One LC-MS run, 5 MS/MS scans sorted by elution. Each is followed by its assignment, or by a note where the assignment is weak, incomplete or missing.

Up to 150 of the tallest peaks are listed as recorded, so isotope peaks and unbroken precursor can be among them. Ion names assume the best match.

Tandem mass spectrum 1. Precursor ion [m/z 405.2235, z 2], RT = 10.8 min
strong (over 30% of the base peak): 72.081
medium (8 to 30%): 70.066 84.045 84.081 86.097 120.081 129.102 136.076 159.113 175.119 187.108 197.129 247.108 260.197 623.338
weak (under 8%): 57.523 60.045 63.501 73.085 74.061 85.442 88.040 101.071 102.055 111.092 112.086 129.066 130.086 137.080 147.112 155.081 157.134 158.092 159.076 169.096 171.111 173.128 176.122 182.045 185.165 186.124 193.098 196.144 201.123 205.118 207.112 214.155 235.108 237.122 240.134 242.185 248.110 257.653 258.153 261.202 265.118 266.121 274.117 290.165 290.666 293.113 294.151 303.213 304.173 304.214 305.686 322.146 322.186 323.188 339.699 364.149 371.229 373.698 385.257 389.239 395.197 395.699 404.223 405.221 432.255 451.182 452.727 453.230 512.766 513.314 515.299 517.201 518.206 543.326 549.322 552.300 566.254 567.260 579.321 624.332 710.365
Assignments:
imm S: 60.045
imm V: 72.081
imm V iso1: 73.085
imm E-H2O: 84.045
imm K-NH3: 84.081
imm L/I: 86.097
imm E: 102.055
y1-H2O: 129.102
y1-NH3: 130.086
imm Y: 136.076
imm Y iso1: 137.080
y1: 147.112
int(SA): 159.076
a2: 159.113
b2-H2O: 169.096
b2: 187.108
int(AY-CO): 207.112
int(AY): 235.108
b3-H2O: 240.134
y2-H2O: 242.185
y2: 260.197
y2 iso1: 261.202
int(YE-CO): 265.118
int(YE-CO) iso1: 266.121
int(YE): 293.113
int(AYE): 364.149
y3-H2O: 371.229
y3: 389.239
p(2+): 405.221
int(SAYE): 451.182
y4: 552.300
y5: 623.338
y6: 710.365
Proposed sequence: VSAYELK [95%]
Molecular formula: C37H60N8O12; Calculated mass: 808.4331 Da; Mass error: -0.8 ppm; Share of listed intensity explained: 55%

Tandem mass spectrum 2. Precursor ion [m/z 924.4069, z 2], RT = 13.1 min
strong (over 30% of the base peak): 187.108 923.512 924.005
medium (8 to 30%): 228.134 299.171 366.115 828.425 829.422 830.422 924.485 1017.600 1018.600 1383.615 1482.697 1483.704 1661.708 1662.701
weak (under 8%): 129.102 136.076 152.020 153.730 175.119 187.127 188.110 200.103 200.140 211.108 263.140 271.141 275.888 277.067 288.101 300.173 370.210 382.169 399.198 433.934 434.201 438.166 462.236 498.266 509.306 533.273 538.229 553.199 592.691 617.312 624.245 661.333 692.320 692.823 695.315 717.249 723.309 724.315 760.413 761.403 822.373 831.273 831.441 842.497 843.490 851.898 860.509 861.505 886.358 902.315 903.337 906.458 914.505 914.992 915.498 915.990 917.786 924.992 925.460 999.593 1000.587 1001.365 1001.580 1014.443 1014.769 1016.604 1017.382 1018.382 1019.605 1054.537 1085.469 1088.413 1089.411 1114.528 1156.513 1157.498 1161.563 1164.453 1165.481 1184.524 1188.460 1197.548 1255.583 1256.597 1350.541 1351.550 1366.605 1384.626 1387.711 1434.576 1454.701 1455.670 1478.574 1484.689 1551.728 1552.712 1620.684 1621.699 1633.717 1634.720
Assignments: none
Proposed sequence: no confident match

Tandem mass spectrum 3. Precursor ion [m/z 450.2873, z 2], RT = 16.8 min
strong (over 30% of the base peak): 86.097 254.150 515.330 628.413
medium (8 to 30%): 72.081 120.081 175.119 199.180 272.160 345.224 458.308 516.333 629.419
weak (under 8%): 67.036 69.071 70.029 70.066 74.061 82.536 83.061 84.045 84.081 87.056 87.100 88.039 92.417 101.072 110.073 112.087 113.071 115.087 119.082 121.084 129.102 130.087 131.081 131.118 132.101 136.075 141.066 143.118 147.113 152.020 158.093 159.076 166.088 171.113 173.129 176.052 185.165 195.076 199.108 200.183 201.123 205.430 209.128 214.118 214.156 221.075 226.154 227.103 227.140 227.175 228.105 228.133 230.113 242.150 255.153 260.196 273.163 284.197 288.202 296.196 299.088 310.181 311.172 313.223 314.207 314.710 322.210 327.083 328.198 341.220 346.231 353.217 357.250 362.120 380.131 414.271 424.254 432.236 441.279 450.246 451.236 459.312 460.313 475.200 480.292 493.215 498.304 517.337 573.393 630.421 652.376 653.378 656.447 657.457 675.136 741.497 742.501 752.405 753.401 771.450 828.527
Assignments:
imm L/I: 86.097
imm L/I iso1: 87.100
imm R-NH3: 112.087
a2: 131.081
b2-H2O: 141.066
int(IG-CO): 143.118
y1-NH3: 158.093
b2: 159.076
int(IG): 171.113
int(SL-CO): 173.129
y1: 175.119
int(LL-CO): 199.180
int(LL-CO) iso1: 200.183
int(SL): 201.123
int(LL): 227.175
int(GLG): 228.133
b3-H2O: 254.150
b3-H2O iso1: 255.153
b3: 272.160
b3 iso1: 273.163
int(LIG): 284.197
int(SLL-H2O): 296.196
int(SLL): 314.207
y3-NH3: 328.198
int(IGLG): 341.220
y3: 345.224
y3 iso1: 346.231
p-H2O(2+): 441.279
y5-NH3: 498.304
y5: 515.330
y5 iso1: 516.333
y5 iso2: 517.337
y6: 628.413
y6 iso1: 629.419
y6 iso2: 630.421
y7: 741.497
y7 iso1: 742.501
y8: 828.527
Proposed sequence: ASLLIGLGR [50%]; ASLLGILGR [40%]

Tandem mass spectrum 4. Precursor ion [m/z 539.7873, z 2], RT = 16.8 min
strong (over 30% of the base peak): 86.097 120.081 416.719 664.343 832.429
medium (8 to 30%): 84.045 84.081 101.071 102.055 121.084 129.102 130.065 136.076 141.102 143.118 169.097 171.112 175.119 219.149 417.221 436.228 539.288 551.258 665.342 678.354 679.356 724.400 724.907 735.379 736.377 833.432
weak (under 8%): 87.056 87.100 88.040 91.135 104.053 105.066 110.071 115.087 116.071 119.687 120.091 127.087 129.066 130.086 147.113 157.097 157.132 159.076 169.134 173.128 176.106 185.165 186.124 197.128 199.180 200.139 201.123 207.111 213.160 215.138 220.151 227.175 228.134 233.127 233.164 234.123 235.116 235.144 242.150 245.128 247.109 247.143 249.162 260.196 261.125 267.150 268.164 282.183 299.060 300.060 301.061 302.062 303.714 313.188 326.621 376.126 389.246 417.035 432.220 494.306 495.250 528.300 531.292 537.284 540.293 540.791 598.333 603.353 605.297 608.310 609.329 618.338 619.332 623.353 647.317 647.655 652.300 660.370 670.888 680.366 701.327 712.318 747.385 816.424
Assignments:
imm L/I: 86.097
imm N: 87.056
imm L/I iso1: 87.100
imm D: 88.040
imm F: 120.081
imm F iso1: 121.084
int(PA-CO): 141.102
int(PA): 169.097
y1: 175.119
a2: 219.149
a2 iso1: 220.151
int(FP): 245.128
b2: 247.143
int(PAI): 282.183
y7(2+): 416.719
y7(2+) iso1: 417.221
y3: 436.228
y4: 551.258
y5-NH3: 647.317
y5: 664.343
y5 iso1: 665.342
y6: 735.379
y6 iso1: 736.377
y7: 832.429
y7 iso1: 833.432
Proposed sequence: VFPAIDFNR [90%]
Molecular formula: C51H75N13O13; Calculated mass: 1077.5607 Da; Mass error: -0.6 ppm; Share of listed intensity explained: 52%

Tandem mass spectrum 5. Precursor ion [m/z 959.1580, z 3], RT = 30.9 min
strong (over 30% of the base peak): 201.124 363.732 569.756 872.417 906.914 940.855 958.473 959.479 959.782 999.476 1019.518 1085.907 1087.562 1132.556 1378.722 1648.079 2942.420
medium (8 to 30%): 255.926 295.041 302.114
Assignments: none
Proposed sequence: unassigned

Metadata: Environmental isolates cultivated from high-altitude Andean lakes were identified by tandem mass spectrometry proteotyping and compared with 16S rRNA gene sequencing. This dataset holds the shotgun proteome of isolate SS13, a potential new genus related to Chromatiaceae/Alteromonadaceae, searched against a Rheinheimera pan-proteome and its own genome-derived database. Cells grown in liquid culture; proteins loaded on SP3 beads, reduced, alkylated and trypsin-digested; peptides analysed by shotgun LC-MS/MS on a Q Exactive HF. Sample details: organism: unclassified Chromatiaceae bacterium; strain: isolate SS13; material: cells. Enzyme used for proteolysis: trypsin. Measured on Q Exactive HF.